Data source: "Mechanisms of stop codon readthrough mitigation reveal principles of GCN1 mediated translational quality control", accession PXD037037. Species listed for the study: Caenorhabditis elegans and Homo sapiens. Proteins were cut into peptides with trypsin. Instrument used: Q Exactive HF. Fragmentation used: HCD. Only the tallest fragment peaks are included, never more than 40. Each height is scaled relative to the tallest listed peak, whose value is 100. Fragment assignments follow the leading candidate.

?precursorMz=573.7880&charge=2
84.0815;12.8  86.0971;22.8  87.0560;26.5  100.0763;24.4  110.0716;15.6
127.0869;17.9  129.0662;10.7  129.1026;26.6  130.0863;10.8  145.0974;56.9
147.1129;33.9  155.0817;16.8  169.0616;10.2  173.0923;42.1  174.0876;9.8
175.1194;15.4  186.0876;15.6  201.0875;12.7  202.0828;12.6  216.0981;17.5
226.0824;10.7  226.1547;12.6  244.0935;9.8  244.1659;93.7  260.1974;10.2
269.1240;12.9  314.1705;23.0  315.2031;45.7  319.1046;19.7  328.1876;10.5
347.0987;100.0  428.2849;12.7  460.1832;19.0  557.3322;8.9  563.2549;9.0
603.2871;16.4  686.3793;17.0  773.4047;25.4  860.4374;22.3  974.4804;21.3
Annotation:
- K-NH3 immonium, 84.08
- L/I immonium, 86.10
- N immonium, 87.06
- y1-H2O, 129.10
- y1-NH3, 130.09
- a2, 145.10
- y1, 147.11
- b2-H2O, 155.08
- b2, 173.09
- int(NS-CO), 174.09
- int(NS), 202.08
- int(TN), 216.10
- y2-H2O, 226.15
- y2, 244.17
- b3-H2O, 269.12
- int(EIA), 314.17
- y3, 315.20
- y4, 428.28
- y5, 557.33
- y6, 686.38
- y7, 773.40
- y8, 860.44
- y9, 974.48
Best hit: ATNSSEEIAPK (confident)
Modified residues: none | Molecular formula: C47H79N13O20 | Calculated mass: 1145.5564 Da | Precursor error: +4.4 ppm | Backbone bonds with an ion: 9 of 10 | Organism: Caenorhabditis elegans | Observed mass: 1145.561 Da | Termini: one end was not made by the enzyme | Stretches of unproven order: A1-T2